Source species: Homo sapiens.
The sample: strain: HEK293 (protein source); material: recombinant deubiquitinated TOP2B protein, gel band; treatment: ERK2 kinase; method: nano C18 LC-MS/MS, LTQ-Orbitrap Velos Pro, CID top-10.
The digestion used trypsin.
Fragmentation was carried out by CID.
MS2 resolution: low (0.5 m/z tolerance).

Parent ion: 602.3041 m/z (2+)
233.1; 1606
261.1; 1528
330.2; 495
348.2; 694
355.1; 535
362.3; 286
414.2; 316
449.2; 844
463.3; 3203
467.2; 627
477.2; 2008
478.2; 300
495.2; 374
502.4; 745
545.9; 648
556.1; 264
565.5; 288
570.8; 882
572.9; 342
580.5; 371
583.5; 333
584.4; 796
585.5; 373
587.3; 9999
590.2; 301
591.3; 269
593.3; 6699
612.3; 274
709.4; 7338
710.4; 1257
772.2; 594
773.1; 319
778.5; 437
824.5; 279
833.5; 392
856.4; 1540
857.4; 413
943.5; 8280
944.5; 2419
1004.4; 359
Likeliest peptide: LFSFPSYSQK
Assignment confidence: very strong
Calculated monoisotopic mass: 1202.5972 Da; Matched intensity: 69%; Backbone bonds with an ion: 6 of 9; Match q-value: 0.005; From protein: DNA topoisomerase 2-beta (TOP2B, Q02880); Residues: 1447-1456; Organism: Homo sapiens; Precursor neutral mass: 1202.594 Da; Cleavage: one end was not made by the enzyme
Labelled peaks:
m/z 362.3: y3
m/z 612.3: y5
m/z 709.4: y6
m/z 355.1: y6++
m/z 856.4: y7
m/z 943.5: y8
m/z 545.9: y9++
m/z 261.1: b2
m/z 348.2: b3
m/z 495.2: b4
m/z 463.3: y8-H2O++
m/z 330.2: b3-H2O
m/z 477.2: b4-H2O
m/z 824.5: b7-H2O
m/z 233.1: a2
m/z 467.2: a4
m/z 593.3: prec-H2O++
m/z 710.4: y6 iso1
m/z 857.4: y7 iso1
m/z 944.5: y8 iso1